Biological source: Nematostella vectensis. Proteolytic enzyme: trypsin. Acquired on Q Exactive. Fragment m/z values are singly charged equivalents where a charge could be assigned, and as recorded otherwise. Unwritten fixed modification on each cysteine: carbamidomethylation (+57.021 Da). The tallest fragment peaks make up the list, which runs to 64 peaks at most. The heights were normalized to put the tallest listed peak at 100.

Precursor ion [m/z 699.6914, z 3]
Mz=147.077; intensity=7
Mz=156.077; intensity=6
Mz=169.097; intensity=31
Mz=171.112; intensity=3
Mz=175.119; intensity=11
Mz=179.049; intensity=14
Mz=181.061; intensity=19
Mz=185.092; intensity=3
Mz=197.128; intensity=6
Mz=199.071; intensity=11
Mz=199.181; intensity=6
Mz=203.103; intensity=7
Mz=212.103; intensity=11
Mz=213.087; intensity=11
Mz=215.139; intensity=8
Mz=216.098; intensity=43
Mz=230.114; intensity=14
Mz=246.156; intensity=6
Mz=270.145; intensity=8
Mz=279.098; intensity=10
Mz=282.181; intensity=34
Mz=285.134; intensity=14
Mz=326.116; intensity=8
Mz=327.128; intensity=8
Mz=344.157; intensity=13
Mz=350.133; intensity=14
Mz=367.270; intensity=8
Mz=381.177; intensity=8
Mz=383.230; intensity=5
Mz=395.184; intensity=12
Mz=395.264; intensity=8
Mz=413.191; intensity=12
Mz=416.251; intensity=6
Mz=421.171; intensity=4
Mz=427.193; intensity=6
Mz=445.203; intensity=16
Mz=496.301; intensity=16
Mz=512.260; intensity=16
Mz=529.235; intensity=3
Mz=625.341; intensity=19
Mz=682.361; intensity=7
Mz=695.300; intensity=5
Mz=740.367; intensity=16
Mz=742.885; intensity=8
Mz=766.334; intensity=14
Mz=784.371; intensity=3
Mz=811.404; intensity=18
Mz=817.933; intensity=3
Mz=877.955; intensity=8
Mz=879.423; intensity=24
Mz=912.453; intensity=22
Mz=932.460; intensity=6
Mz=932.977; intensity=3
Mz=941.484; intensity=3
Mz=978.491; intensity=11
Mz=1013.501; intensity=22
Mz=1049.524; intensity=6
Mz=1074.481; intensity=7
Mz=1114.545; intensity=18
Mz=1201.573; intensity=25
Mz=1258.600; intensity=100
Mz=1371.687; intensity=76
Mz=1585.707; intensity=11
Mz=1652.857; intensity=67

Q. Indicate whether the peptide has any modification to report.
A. No.

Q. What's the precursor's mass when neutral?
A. 2096.052 Da, from (m/z − 1.00728) × 3.

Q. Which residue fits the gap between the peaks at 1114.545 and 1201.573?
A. The gap comes to 87.028. The residue that fits is serine (S), residue mass 87.032.

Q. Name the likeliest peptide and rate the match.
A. SQQTPAIIGSTTTADEHLAR [high, 99%]

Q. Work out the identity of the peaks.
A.
internal PA	169.097
internal IG	171.112
y1	175.119
internal TT-H2O	185.092
b2-NH3	199.071
internal TT	203.103
internal QT-H2O	212.103
b2	216.098
internal QT	230.114
y2	246.156
internal TPA	270.145
internal PAI	282.181
b3-NH3	327.128
b3	344.157
internal TPAI	383.230
internal PAII	395.264
b4-H2O	427.193
b4	445.203
y4	496.301
y5	625.341
y6	740.367
y14 2+	742.885
y7	811.404
y16-H2O 2+	817.933
y8	912.453
y18-NH3 2+	932.977
y18 2+	941.484
y9	1013.501
y10	1114.545
y11	1201.573
y12	1258.600
y13	1371.687
y16	1652.857